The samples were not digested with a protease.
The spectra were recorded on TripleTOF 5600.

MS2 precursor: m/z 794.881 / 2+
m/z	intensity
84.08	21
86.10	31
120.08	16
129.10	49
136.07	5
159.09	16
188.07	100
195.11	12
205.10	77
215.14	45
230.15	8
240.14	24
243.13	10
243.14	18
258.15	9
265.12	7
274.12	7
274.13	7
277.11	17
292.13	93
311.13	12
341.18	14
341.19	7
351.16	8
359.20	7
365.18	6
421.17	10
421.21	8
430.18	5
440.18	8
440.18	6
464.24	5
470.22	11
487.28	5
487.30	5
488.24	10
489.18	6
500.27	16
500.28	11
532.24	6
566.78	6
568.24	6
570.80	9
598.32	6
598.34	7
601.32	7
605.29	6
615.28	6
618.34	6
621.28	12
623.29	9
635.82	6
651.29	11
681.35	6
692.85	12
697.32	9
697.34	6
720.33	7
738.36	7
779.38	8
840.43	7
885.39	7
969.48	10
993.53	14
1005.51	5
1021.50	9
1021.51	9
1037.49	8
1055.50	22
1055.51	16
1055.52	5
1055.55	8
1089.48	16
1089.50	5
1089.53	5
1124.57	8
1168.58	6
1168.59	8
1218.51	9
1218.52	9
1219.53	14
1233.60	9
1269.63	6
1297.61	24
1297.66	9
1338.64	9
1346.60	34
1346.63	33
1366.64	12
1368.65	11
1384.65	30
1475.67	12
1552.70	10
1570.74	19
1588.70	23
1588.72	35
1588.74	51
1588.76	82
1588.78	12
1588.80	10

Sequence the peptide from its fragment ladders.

At charge 2+, a precursor m/z of 794.881 gives a neutral mass of 1587.747 Da.

y series read C-terminus first; origin at water plus a proton (19.018):
y1 205.10: +186.08 = W
y2 292.13: +87.03 = S
y3 421.17: +129.04 = E
y4 568.24: +147.07 = F
y? 1089.48: +521.24 = residues not identified by this step
y? 1218.52: +129.04 = E
y? 1346.63: +128.11 = K
y? 1475.67: +129.04 = E
From the end of the y ladder to the whole peptide (MH+): 113.08 = L/I

b ions: N-terminus first, starting mass one proton (1.007):
b2 243.14: +242.13 = maybe E + L/I, or K + N; order not shown
b4 500.27: +257.13 = maybe A + W, or E + K, or R + T; order not shown
b5 601.32: +101.05 = T
b? 1021.51: +420.19 = residues not identified by this step
b? 1168.59: +147.08 = F
b? 1297.61: +129.02 = E
b? 1384.65: +87.04 = S
Gap from the last b ion to MH+ - H2O: 186.09 = W

These steps get as far as LEKET[gap 420.19]FESW, leaving the gaps open. Each L may be isoleucine.

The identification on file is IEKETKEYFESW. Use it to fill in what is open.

420.19 Da is KEY, whose residues add up to 420.201.
Calculated mass 1587.746 Da; observed 1587.747 Da.

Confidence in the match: 99%
Peak annotations: 292.13 [y2+], 1588.76 [parent+], 205.10 [y1+], 215.14 [a2+], 1346.63 [y10+], 86.10 [L/I immonium], 1384.65 [b11+], 1297.61 [b10+], 243.14 [b2+], 120.08 [F immonium], 1089.48 [y8+], 500.27 [b4+], 159.09 [W immonium], 993.53 [a8+], 1475.67 [y11+], 1366.64 [b11-H2O+], 692.85 [b11++], 421.17 [y3+], 1021.51 [b8+], 1218.52 [y9+], 1168.59 [b9+], 421.21 [b7-NH3++], 840.43 [b7-H2O+], 601.32 [b5+], 274.12 [y2-H2O+], 440.18 [internal EYF], 568.24 [y4+], 1269.63 [a10+], 136.07 [Y immonium]